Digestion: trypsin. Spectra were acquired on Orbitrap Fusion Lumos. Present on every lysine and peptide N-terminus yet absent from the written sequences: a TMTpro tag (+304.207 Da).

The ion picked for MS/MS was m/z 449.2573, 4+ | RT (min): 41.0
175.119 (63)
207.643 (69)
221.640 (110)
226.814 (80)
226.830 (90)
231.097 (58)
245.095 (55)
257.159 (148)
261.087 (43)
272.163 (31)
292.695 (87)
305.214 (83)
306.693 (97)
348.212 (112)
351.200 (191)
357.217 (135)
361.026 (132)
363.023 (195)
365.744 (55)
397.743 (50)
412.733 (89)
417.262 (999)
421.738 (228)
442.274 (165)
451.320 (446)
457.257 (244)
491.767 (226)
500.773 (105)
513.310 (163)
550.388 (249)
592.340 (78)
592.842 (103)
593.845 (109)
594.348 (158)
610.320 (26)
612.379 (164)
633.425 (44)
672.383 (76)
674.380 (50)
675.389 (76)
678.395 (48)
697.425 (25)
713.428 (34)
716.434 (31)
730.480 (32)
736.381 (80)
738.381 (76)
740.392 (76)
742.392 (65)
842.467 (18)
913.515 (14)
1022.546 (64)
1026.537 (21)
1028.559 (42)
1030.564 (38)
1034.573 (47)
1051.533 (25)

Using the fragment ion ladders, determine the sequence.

Precursor m/z = 449.2573, charge = 4+, neutral mass = 1793.000 Da.

The y ions, taken from the C-terminus, build up from water plus a proton (19.018):
y1 451.320: +432.302 = K(+304.21)
y2 550.388: +99.068 = V
y3 697.425: +147.037 = M(+15.99)
Intact peptide (MH+) less the final y ion: 1096.58 = residues not identified by this step

b series, read from the N-terminus, beginning at a proton (1.007):
b1 442.274: +441.267 = H with the terminal +304.21
b2 513.310: +71.036 = A
b3 612.379: +99.069 = V
b4 713.428: +101.049 = T
b5 842.467: +129.039 = E

Across the two ladders, b 842.467 to the complement of y 697.425: 255.12 = residues not identified by this step

Reading, N- to C-terminus: HAVTE[gap 255.12]M(+15.99)VK (unresolved stretches are given as masses).

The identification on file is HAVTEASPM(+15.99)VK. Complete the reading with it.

- ASP: calculated 255.122, observed 255.12
The peptide's calculated mass is 1793.000 Da.

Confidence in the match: confident, 99%
Assigned peaks:
221.640	b1(2+)
231.097	int TE
245.095	int PM(+15.99)
257.159	b2(2+)
305.214	tag ion
306.693	b3(2+)
348.212	b4-H2O(2+)
357.217	b4(2+)
365.744	y4-CH4SO(2+)
397.743	y4(2+)
412.733	b5-H2O(2+)
421.738	b5(2+)
442.274	b1
451.320	y1
457.257	b6(2+)
491.767	b7-H2O(2+)
500.773	b7(2+)
513.310	b2
550.388	y2
612.379	b3
633.425	y3-CH4SO
697.425	y3
713.428	b4
730.480	y4-CH4SO
842.467	b5